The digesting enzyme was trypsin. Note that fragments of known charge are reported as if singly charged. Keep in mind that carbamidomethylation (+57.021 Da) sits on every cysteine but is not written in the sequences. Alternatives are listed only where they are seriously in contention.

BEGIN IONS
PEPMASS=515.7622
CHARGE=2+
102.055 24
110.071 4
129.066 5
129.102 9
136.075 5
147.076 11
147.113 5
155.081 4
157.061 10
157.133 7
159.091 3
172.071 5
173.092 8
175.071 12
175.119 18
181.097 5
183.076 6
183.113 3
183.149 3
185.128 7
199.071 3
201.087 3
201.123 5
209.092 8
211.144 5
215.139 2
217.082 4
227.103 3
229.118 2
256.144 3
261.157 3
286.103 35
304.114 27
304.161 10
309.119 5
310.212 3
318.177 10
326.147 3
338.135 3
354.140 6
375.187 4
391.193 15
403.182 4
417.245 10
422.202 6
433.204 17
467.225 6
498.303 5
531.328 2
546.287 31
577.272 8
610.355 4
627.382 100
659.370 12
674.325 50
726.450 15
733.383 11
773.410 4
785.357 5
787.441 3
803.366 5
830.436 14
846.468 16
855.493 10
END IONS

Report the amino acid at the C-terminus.
Arginine, i.e. R.

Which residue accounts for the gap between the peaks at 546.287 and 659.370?
Observed 113.083, residue mass 113.084, matched to leucine or isoleucine (L/I).

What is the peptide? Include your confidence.
- EAGNILEER (99%)

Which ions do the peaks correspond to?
{"175.119": "y1", "304.161": "y2", "433.204": "y3", "546.287": "y4", "659.370": "y5", "773.410": "y6", "830.436": "y7", "201.087": "b2", "183.076": "b2-H2O", "354.140": "b4-H2O", "467.225": "b5-H2O", "102.055": "a1", "173.092": "a2"}

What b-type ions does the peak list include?
b2.